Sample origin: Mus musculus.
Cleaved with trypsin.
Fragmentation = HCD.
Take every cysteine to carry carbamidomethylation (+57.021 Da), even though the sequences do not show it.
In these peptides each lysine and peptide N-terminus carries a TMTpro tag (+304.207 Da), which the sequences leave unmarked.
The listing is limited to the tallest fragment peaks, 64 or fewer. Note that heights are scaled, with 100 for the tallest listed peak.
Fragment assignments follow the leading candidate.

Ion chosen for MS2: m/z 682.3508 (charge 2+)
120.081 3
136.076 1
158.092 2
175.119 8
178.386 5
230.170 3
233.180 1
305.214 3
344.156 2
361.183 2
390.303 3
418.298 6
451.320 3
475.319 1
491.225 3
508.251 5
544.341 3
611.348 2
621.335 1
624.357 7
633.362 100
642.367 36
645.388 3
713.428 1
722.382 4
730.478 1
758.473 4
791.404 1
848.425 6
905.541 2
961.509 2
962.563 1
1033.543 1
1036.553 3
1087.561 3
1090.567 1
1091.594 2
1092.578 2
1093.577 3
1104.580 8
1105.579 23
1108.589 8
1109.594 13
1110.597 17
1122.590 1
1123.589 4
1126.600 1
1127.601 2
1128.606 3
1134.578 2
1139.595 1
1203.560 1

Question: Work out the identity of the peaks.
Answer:
m/z 633.362: precursor-H3PO4++
m/z 175.119: y(1)
m/z 848.425: y(8)-H3PO4
m/z 418.298: b(1)
m/z 508.251: y(4)
m/z 758.473: b(5)-H3PO4
m/z 722.382: y(6)
m/z 305.214: cleaved tag
m/z 390.303: a(1)
m/z 544.341: b(3)-H3PO4
m/z 645.388: b(4)-H3PO4
m/z 491.225: y(4)-NH3
m/z 120.081: imm. F
m/z 361.183: y(3)
m/z 905.541: b(6)-H3PO4
m/z 344.156: y(3)-NH3
m/z 1091.594: b(8)-H3PO4
m/z 158.092: y(1)-NH3
m/z 621.335: y(5)
m/z 791.404: y(7)-H3PO4
m/z 962.563: b(7)-H3PO4
m/z 475.319: b(2)

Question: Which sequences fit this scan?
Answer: IGS[Phospho]TIFGER
Certainty: 98%

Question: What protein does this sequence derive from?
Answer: Pyridoxal phosphate homeostasis protein (Plpbp, Q9Z2Y8), residues 242 to 250.

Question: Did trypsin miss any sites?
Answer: Missed cleavages: none.